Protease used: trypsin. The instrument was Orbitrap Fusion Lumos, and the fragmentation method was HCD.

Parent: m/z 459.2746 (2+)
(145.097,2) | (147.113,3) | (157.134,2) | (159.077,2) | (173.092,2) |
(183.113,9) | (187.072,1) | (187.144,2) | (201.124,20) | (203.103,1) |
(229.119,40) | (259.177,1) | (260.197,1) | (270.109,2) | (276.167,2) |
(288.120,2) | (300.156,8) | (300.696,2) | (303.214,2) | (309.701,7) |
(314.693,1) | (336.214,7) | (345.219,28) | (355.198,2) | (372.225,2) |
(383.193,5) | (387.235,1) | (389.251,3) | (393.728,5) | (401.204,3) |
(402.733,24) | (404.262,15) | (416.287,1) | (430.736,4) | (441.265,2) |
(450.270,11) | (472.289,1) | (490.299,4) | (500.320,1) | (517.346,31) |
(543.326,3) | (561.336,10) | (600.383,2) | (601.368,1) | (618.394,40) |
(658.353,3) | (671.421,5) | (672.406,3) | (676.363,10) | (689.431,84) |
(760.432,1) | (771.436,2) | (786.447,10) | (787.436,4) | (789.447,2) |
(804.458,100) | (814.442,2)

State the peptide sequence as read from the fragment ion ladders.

The precursor at m/z 459.2746 with charge 2+ has a neutral mass of 916.535 Da.

y series, reading in from the C-terminus, initial value water plus a proton (19.018):
y1 147.113: +128.095 = K
y2 303.214: +156.101 = R
y3 404.262: +101.048 = T
y4 517.346: +113.084 = L/I
y5 618.394: +101.048 = T
y6 689.431: +71.037 = A
y7 804.458: +115.027 = D
Interval from the last y ion to the full peptide (MH+): 113.08 = L/I

b series from the N-terminal end, starting value H+ (1.007):
b2 229.119: +228.112 = a gap consistent with D + L/I, or E + V, or M + P
b3 300.156: +71.037 = A
b4 401.204: +101.048 = T
b? 771.436: +370.232 = a stretch that the mass alone does not identify
Last b -> MH+ - H2O (whole peptide): 128.10 = K

The match is IDATLTRK (calculated mass 916.534 Da). Telling L from I takes more than these masses.

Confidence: 0.99
Interpreted peaks: [(145.10, "AT-CO internal"), (147.11, "y1"), (159.08, "DA-CO internal"), (173.09, "AT internal"), (187.07, "DA internal"), (201.12, "a2"), (229.12, "b2"), (259.18, "y4++"), (270.11, "DAT-H2O internal"), (288.12, "DAT internal"), (300.16, "b3"), (300.70, "y5-H2O++"), (303.21, "y2"), (309.70, "y5++"), (336.21, "y6-H2O++"), (345.22, "y6++"), (383.19, "b4-H2O"), (387.24, "y3-NH3"), (393.73, "y7-H2O++"), (401.20, "b4"), (402.73, "y7++"), (404.26, "y3"), (450.27, "precursor-H2O++"), (472.29, "TLTR internal"), (500.32, "y4-NH3"), (517.35, "y4"), (600.38, "y5-H2O"), (601.37, "y5-NH3"), (618.39, "y5"), (671.42, "y6-H2O"), (672.41, "y6-NH3"), (689.43, "y6"), (771.44, "b7"), (786.45, "y7-H2O"), (787.44, "y7-NH3"), (804.46, "y7")]